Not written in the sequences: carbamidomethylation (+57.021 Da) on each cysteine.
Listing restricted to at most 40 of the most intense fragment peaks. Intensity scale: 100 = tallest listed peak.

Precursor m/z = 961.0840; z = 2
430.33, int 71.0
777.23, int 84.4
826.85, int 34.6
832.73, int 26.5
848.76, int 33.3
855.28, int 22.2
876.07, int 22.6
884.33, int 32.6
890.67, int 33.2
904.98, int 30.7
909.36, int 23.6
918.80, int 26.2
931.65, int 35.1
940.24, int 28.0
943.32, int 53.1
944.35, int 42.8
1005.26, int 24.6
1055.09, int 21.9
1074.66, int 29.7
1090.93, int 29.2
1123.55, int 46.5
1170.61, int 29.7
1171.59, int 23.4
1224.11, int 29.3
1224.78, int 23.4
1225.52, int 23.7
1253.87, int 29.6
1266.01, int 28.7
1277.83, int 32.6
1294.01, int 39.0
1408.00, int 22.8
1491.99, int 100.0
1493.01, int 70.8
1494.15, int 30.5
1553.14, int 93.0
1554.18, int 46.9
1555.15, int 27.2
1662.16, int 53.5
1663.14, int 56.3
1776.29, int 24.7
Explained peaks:
430.33 y4
777.23 y15++
826.85 y16++
832.73 y8
848.76 b8
876.07 y17++
904.98 y18++
1277.83 b13
1491.99 b15
1493.01 b15 iso1
1553.14 y15
1554.18 y15 iso1
1662.16 b17
1663.14 b17 iso1
Match: LGVVPILRAGLGMVDGILK (confident, 99%)
PTMs: none; Share of listed intensity explained: 49%; Backbone bonds with an ion: 9 of 18; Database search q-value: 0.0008; Protein match: Uracil phosphoribosyltransferase (upp, P39149); Protein positions: 72-90

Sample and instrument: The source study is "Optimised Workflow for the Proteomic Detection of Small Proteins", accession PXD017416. The material is from Bacillus subtilis subsp. subtilis str. 168. Proteins were digested with trypsin. Fragmentation technique: CID. Expect fragment mass errors of up to 0.5 m/z.